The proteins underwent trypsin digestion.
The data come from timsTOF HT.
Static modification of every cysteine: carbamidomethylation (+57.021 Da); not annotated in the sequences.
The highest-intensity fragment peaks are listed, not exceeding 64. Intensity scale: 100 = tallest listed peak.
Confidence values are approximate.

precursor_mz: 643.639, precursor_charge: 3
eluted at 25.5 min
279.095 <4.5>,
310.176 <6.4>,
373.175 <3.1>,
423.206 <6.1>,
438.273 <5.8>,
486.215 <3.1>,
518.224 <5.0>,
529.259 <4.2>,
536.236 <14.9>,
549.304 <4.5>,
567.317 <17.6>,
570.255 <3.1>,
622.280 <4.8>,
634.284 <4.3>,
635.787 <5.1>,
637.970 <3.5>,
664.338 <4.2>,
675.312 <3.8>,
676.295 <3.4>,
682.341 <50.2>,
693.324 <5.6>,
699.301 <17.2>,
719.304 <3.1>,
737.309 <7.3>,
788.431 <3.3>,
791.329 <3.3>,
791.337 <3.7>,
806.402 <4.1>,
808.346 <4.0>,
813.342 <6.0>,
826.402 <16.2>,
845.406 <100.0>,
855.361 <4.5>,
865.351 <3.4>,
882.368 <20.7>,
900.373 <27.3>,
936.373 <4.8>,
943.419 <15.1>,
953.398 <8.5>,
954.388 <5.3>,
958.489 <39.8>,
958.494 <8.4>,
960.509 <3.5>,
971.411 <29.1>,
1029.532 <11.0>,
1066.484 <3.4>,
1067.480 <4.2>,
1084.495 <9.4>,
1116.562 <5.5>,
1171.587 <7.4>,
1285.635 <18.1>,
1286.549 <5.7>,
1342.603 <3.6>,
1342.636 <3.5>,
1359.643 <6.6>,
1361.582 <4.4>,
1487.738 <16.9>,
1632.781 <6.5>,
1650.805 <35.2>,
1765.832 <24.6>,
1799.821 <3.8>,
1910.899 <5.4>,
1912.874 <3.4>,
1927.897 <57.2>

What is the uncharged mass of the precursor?
1927.895 Da, which is the difference m/z − 1.00728 multiplied by 3.

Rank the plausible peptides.
YDYKENSALYDEKYK (0.99)

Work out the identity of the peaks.
b2 at 279.095, y2 at 310.176, int(DEK) at 373.175, y6++ at 423.206, y3 at 438.273, int(DYKE) at 536.236, y4-H2O at 549.304, y4 at 567.317, b4 at 570.255, y5 at 682.341, b5 at 699.301, b12-H2O++ at 737.309, b6 at 813.342, y6 at 845.406, b7-H2O at 882.368, b7 at 900.373, a8 at 943.419, b8-H2O at 953.398, b8-NH3 at 954.388, y7 at 958.489, b8 at 971.411, y8 at 1029.532, b9-H2O at 1066.484, b9-H2O 13C at 1067.480, b9 at 1084.495, y9 at 1116.562, y11 at 1359.643, y12 at 1487.738, y13-H2O at 1632.781, y13 at 1650.805, y14 at 1765.832

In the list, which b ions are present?
b2, b4, b5, b6, b7, b8 and b9.